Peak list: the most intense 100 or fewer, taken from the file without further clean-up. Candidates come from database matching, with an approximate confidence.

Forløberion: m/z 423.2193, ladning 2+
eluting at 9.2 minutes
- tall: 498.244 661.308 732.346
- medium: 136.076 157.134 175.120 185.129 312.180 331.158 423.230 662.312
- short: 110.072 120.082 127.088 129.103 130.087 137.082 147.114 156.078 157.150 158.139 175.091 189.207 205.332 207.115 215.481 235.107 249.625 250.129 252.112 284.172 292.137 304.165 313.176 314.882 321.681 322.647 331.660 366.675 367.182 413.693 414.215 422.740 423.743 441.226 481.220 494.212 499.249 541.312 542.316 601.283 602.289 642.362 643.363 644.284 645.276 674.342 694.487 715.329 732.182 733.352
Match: LAYGEHR
Chance of being right: 99%
Mods: none
Molecular formula: C37H56N12O11
Calculated mass: 844.4192 Da
Mass error: +5.8 ppm
Cleavages seen: 6 of 6
Protein: Ribonuclease J (rnj, A0A4P6HYH5)
Measured neutral mass: 844.424 Da
Stretches of unproven order: none
What each peak is: 661.308 is y5 | 498.244 is y4 | 732.346 is y6 | 157.134 is a2 | 136.076 is imm. Y | 331.158 is y5^2 | 662.312 is y5 13C | 185.129 is b2 | 312.180 is y2 | 175.120 is y1 | 733.352 is y6 13C | 366.675 is y6^2 | 499.249 is y4 13C | 110.072 is imm. H | 331.660 is y5^2 13C | 207.115 is internal AY-CO | 322.647 is y5-NH3^2 | 644.284 is y5-NH3 | 158.139 is a2 13C | 441.226 is y3 | 414.215 is p-H2O^2 | 481.220 is y4-NH3 | 137.082 is imm. Y 13C | 249.625 is y4^2 | 235.107 is internal AY

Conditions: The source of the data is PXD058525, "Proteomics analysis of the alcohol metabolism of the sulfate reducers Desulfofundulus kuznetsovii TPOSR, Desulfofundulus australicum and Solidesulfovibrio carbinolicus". Sample conditions: material: cells; genotype: wild type; treatment: electron donor: methanol; dose: 20 mM; medium: sulfate basal medium with cobalt and vitamin B12; time: mid-exponential phase. The digesting enzyme was trypsin. Fragmentation by HCD; spectra measured on Orbitrap Exploris 480.